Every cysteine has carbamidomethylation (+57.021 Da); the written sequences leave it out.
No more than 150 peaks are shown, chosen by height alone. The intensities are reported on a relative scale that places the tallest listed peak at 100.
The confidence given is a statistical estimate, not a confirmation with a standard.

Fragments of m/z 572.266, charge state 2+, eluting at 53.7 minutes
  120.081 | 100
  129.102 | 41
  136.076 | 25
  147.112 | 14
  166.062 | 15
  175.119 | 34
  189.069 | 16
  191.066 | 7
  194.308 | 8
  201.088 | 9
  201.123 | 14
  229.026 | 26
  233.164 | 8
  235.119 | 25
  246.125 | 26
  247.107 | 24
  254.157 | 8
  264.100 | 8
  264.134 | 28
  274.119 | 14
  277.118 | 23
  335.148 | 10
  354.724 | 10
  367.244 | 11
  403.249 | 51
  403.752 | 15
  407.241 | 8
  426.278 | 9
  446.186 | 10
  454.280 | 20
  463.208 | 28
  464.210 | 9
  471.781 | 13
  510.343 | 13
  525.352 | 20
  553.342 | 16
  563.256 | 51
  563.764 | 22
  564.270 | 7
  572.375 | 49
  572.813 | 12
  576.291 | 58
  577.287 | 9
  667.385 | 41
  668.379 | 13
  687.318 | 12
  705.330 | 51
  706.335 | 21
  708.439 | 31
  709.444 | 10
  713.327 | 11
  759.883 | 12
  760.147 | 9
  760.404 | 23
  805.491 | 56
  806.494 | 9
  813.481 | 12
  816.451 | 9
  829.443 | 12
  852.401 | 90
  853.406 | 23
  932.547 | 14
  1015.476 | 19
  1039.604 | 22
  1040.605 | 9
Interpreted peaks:
175.119 → y1+
335.148 → y2+
463.208 → y3+
576.291 → y4+
705.330 → y5+
852.401 → y6+
687.318 → y5-H2O+
274.119 → b2-H2O+
264.134 → a2+
563.256 → parent-H2O++
277.118 → internal FE
120.081 → immonium F
136.076 → immonium Y
464.210 → y3+ isotope
706.335 → y5+ isotope
853.406 → y6+ isotope
Best hit: QYFELQCR
Estimated confidence: 99%
Alternative assignments: none close
Chemical formula: C50H74N14O15S
Explained intensity: 40%
Backbone bonds with an ion: 6 of 7
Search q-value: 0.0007

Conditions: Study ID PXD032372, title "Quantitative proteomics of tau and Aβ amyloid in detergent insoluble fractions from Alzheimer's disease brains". Source species: Homo sapiens. Experimental condition: material: frontal cortex; clinical group: Alzheimer's disease. The peptides come from proteins digested with trypsin. The fragmentation method was HCD, and the measurements were made on Orbitrap Eclipse.